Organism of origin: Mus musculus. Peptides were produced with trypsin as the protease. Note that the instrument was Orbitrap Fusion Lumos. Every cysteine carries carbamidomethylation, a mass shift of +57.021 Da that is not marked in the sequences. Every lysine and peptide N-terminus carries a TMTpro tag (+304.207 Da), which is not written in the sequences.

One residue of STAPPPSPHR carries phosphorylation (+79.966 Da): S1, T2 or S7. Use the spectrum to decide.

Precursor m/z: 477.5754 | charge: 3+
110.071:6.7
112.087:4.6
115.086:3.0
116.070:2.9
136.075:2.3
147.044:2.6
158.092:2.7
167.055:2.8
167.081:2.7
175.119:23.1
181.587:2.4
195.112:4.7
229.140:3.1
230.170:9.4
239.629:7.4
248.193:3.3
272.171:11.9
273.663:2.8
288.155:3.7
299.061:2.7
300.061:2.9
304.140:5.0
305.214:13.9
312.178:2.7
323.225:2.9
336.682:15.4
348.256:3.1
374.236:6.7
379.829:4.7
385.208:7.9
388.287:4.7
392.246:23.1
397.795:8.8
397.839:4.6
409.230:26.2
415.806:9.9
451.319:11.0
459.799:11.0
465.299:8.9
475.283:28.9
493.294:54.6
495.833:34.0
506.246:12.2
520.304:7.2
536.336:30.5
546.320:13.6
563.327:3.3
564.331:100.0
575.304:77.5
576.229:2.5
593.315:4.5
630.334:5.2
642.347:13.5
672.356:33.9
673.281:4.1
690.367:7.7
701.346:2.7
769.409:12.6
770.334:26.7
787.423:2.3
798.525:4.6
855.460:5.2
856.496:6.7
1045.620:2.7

The modification is located at S7, i.e. STAPPPS(ph)PHR. Localization to S7 is in line with b2 at 493.294, b3 at 564.331 and y6 at 770.334; localization to T2 is not. With the modification on S7 there is a fit to b2 at 493.294, b3 at 564.331 and y6 at 770.334; with it on S1 there is not.

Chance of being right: 0.99
Identified fragments: 110.071 -> immonium H, 112.087 -> immonium R-NH3, 158.092 -> y1-NH3, 175.119 -> y1, 195.112 -> PP internal, 239.629 -> y4-H3PO4++, 288.155 -> y5-H3PO4++, 305.214 -> whole tag, 312.178 -> y2, 336.682 -> y6-H3PO4++, 385.208 -> y7-H3PO4++, 392.246 -> b1, 409.230 -> y3, 465.299 -> a2, 475.283 -> b2-H2O, 493.294 -> b2, 536.336 -> a3, 546.320 -> b3-H2O, 564.331 -> b3, 575.304 -> y5-H3PO4, 576.229 -> y4, 672.356 -> y6-H3PO4, 673.281 -> y5, 769.409 -> y7-H3PO4, 770.334 -> y6